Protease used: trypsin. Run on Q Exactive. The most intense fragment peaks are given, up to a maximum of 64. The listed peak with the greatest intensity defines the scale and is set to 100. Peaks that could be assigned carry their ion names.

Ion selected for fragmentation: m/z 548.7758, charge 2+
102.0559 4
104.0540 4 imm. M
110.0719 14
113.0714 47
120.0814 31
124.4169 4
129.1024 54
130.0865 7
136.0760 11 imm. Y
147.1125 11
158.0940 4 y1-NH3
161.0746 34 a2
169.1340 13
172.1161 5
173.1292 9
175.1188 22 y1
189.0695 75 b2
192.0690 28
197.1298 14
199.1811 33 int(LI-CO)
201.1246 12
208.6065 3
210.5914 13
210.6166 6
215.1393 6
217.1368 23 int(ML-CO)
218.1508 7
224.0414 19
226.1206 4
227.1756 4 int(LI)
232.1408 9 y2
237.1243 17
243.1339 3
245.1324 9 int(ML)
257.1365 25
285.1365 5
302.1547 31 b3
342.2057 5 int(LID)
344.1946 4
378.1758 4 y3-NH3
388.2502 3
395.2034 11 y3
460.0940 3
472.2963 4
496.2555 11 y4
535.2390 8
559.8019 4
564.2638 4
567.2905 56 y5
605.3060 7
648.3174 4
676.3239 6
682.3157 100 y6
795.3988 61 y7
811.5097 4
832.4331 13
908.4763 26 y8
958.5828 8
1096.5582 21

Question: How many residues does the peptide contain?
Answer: 10 residues long.

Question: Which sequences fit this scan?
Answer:
1. GMLIDATYGR (0.99)

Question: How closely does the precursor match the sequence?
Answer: Error -1.1 ppm vs. calculated m/z 548.7764.

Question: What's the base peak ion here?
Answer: m/z 682.3157, ion y6, the last 6 residues (DATYGR), charge 1+.

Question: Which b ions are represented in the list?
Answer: b2 and b3.